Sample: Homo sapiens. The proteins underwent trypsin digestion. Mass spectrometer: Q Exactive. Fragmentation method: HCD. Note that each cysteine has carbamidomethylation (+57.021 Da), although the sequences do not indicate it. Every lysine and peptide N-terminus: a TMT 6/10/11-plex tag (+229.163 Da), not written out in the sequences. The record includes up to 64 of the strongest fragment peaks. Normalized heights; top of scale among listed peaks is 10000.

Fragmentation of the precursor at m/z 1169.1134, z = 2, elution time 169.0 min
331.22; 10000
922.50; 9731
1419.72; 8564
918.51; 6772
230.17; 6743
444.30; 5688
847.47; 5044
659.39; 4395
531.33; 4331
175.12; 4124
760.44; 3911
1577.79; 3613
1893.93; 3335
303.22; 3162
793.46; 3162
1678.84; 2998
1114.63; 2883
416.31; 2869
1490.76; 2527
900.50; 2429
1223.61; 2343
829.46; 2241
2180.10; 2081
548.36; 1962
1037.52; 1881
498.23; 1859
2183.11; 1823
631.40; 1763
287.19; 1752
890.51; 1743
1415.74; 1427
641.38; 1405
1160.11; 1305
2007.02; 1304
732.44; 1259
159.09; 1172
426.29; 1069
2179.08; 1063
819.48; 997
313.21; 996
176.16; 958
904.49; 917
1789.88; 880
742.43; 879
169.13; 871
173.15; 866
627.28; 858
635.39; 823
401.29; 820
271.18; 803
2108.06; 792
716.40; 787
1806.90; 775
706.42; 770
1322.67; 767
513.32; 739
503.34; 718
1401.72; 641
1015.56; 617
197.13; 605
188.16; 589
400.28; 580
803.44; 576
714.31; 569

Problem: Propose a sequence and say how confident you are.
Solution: TISQTSAPVWDESASFLIR (confidence 99%)

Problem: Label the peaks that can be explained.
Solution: 159.09 [imm. W], 169.13 [PV-CO internal], 175.12 [y1], 197.13 [PV internal], 230.17 [tag ion], 271.18 [y2-NH3], 303.22 [a1], 331.22 [b1], 401.29 [y3], 416.31 [a2], 426.29 [b2-H2O], 444.30 [b2], 498.23 [PVWD internal], 503.34 [a3], 513.32 [b3-H2O], 531.33 [b3], 548.36 [y4], 627.28 [PVWDE internal], 631.40 [a4], 635.39 [y5], 641.38 [b4-H2O], 659.39 [b4], 706.42 [y6], 714.31 [PVWDES internal], 732.44 [a5], 742.43 [b5-H2O], 760.44 [b5], 793.46 [y7], 819.48 [a6], 829.46 [b6-H2O], 847.47 [b6], 890.51 [a7], 900.50 [b7-H2O], 904.49 [y8-H2O], 918.51 [b7], 922.50 [y8], 1015.56 [b8], 1037.52 [y9], 1114.63 [b9], 1160.11 [p-H2O^2], 1223.61 [y10], 1322.67 [y11], 1401.72 [y12-H2O], 1415.74 [b11], 1419.72 [y12], 1490.76 [y13], 1577.79 [y14], 1678.84 [y15], 1789.88 [b15], 1806.90 [y16], 1893.93 [y17], 2007.02 [y18]

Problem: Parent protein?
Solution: Extended synaptotagmin-1 (ESYT1, Q9BSJ8), residues 836 to 854.

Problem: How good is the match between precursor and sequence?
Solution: Using the theoretical m/z of 1169.1180, one obtains an error of -4.0 ppm.

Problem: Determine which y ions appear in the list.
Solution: y1, y3, y4, y5, y6, y7, y8, y9, y10, y11, y12, y13, y14, y15, y16, y17 and y18.

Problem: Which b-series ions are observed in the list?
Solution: b1, b2, b3, b4, b5, b6, b7, b8, b9, b11 and b15.